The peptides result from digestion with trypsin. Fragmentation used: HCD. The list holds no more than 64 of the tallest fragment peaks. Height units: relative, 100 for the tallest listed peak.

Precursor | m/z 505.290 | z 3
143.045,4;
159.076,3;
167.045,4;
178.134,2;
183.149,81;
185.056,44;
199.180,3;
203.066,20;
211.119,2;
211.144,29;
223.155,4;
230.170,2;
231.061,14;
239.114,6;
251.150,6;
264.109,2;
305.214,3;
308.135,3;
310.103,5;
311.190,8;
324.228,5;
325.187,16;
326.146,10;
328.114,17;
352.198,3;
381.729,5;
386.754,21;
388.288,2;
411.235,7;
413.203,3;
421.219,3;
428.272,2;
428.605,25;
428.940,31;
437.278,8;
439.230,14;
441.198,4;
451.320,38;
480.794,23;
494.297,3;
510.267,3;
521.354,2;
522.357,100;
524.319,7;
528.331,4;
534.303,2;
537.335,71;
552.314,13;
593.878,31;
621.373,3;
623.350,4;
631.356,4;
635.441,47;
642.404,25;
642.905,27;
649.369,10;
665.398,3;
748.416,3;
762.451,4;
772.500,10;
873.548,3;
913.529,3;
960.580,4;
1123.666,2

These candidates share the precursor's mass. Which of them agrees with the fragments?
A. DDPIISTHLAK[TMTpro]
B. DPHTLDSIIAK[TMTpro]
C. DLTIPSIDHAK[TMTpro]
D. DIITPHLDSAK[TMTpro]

Choice A, DDPIISTHLAK[TMTpro].

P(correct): 0.99
Interpreted peaks: 451.32 is y1, 522.36 is y2, 635.44 is y3, 772.50 is y4, 386.75 is y4^2, 873.55 is y5, 437.28 is y5^2, 960.58 is y6, 480.79 is y6^2, 537.34 is y7^2, 593.88 is y8^2, 642.40 is y9^2, 428.61 is y9^3, 231.06 is b2, 328.11 is b3, 441.20 is b4, 428.27 is y5-H2O^2, 528.33 is y7-H2O^2, 310.10 is b3-H2O, 203.07 is a2, 413.20 is a4, 183.15 is int. PI-CO, 211.12 is int. TH-CO, 211.14 is int. PI, 223.16 is int. HL-CO, 239.11 is int. TH, 251.15 is int. HL, 308.14 is int. STH-H2O, 324.23 is int. PII, 326.15 is int. STH, 352.20 is int. THL, 439.23 is int. ISTH, 649.37 is int. PIISTH, 305.21 is whole tag, 428.94 is y9^3 13C, 642.91 is y9^2 13C